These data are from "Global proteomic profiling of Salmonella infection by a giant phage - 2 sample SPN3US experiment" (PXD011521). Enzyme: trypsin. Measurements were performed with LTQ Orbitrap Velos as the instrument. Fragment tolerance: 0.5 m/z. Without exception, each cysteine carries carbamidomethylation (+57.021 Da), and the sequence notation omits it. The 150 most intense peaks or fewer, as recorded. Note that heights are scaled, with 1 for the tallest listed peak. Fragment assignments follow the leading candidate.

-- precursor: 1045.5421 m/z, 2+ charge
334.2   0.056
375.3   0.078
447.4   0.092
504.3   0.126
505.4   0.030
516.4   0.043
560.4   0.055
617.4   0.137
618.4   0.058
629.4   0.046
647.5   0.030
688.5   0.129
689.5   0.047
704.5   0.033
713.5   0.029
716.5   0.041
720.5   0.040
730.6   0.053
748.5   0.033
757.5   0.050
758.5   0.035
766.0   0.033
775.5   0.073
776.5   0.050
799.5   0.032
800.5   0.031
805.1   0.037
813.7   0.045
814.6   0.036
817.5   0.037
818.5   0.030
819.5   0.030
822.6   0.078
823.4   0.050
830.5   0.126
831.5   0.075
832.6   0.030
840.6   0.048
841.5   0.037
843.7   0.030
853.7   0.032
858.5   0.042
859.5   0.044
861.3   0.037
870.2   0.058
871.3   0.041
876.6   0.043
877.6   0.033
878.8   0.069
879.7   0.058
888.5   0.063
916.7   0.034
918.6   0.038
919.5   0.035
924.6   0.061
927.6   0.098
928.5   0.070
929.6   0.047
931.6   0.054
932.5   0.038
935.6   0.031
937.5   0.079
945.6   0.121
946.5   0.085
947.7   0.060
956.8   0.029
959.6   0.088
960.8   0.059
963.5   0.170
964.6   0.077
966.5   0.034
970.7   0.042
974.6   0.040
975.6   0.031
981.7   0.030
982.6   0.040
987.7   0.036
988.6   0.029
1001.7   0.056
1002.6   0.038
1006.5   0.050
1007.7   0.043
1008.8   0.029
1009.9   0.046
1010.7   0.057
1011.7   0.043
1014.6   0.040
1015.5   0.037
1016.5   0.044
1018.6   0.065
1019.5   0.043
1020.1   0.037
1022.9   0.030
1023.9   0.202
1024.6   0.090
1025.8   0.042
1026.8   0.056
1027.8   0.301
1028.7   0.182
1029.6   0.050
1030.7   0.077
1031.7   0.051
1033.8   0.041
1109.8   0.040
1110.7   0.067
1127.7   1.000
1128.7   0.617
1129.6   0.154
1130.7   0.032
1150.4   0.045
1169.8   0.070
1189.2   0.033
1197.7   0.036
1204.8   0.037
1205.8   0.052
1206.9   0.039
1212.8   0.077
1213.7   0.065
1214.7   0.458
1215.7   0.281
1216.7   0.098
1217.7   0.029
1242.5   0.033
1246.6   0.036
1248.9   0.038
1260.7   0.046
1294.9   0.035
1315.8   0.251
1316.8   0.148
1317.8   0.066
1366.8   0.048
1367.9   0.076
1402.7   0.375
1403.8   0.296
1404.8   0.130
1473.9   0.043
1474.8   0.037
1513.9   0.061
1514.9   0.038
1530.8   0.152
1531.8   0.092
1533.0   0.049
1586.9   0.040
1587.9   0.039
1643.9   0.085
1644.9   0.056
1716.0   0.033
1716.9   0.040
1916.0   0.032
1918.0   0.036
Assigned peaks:
* 1127.7 = y10+
* 1128.7 = y10+ iso1
* 1214.7 = y11+
* 1402.7 = y13+
* 1403.8 = y13+ iso1
* 1215.7 = y11+ iso1
* 1315.8 = y12+
* 963.5 = b8+
* 1530.8 = y14+
* 1316.8 = y12+ iso1
* 617.4 = y5+
* 688.5 = b5+
* 830.5 = y7+
* 504.3 = y4+
* 945.6 = b8-H2O+
* 1531.8 = y14+ iso1
* 447.4 = b3+
* 959.6 = y8+
* 1643.9 = y15+
* 375.3 = y3+
* 1030.7 = y9+
* 964.6 = b8+ iso1
* 831.5 = y7+ iso1
* 775.5 = b6+
* 618.4 = y5+ iso1
* 1644.9 = y15+ iso1
* 334.2 = b2+
* 560.4 = b4+
* 1031.7 = y9+ iso1
* 757.5 = b6-H2O+
* 689.5 = b5+ iso1
* 1260.7 = b11+
* 859.5 = b7-NH3+
* 876.6 = b7+
* 1473.9 = b13+
* 858.5 = b7-H2O+
* 716.5 = y6+
* 1586.9 = b14+
* 1716.9 = b15+ iso1
* 1109.8 = y10-H2O+
* 1587.9 = b14+ iso1
* 1474.8 = b13+ iso1
* 1197.7 = y11-NH3+
* 1716.0 = b15+
* 1916.0 = b17+
* 935.6 = a8+
* 505.4 = y4+ iso1
Suggested sequence: WFILQSTSPAENVLETVR
Match confidence: almost certain
Runners-up: none in contention
Molecular formula: C95H148N24O29
Calculated mass: 2089.0844 Da
Precursor mass error: -7.1 ppm
Explained intensity: 53%
Bond coverage: 15 of 17
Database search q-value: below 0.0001
Neutral mass: 2089.070 Da